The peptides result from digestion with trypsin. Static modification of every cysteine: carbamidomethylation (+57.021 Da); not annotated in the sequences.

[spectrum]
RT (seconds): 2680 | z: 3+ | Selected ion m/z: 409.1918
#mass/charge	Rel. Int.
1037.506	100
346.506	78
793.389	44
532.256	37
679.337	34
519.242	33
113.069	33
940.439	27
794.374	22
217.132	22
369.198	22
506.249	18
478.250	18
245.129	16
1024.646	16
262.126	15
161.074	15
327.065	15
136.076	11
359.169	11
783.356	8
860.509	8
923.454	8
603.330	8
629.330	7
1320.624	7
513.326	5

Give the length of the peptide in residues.
Residue count: 10.

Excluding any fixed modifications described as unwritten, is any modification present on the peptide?
No reportable modification.

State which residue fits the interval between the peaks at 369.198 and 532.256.
The residue mass of tyrosine (Y) is 163.063, which matches the gap of 163.058.

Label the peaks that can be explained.
y3	369.198
y4	532.256
y5	679.337
y6	793.389
y7	940.439
y8	1037.506
y8++	519.242
a2	161.074
int PF-CO	217.132
int PF	245.129
int PFN	359.169
imm(Y)	136.076

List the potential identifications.
GMPFNFYHGR (99%)

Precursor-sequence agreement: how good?
Error +3.0 ppm vs. calculated m/z 409.1906.

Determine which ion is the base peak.
The ion y8 accounts for m/z 1037.506: the last 8 residues (PFNFYHGR), charge 1+.

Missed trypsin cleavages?
Zero missed sites.